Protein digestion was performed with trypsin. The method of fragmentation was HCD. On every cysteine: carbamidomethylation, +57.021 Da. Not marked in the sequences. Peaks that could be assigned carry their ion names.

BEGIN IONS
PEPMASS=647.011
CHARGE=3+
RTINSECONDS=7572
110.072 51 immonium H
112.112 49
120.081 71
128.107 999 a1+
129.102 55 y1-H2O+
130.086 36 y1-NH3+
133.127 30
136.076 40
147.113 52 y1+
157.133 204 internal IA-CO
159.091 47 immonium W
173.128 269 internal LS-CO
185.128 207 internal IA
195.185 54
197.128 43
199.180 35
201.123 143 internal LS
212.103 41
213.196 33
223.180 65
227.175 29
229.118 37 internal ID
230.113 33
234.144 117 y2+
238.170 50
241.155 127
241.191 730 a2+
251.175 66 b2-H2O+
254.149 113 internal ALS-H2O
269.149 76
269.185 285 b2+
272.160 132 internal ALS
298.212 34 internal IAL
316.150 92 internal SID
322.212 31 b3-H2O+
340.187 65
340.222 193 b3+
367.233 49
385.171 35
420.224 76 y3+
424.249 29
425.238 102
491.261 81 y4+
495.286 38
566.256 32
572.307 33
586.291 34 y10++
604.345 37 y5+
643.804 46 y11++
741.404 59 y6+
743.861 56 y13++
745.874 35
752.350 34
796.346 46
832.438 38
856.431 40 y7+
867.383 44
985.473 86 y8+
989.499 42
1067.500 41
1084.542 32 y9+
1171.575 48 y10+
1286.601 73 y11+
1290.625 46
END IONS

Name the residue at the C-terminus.
Lysine [K].

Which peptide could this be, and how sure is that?
(+42.01)-LIALSIDSVEDHLAWSK
Confidence in the match: high
Competing matches: n/a

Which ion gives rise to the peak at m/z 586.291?
m/z 586.291 is due to y10++, that is, the last 10 residues (SVEDHLAWSK), charge 2+.

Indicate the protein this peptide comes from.
Peroxiredoxin-6 (PRDX6, P30041), residues 68 to 84.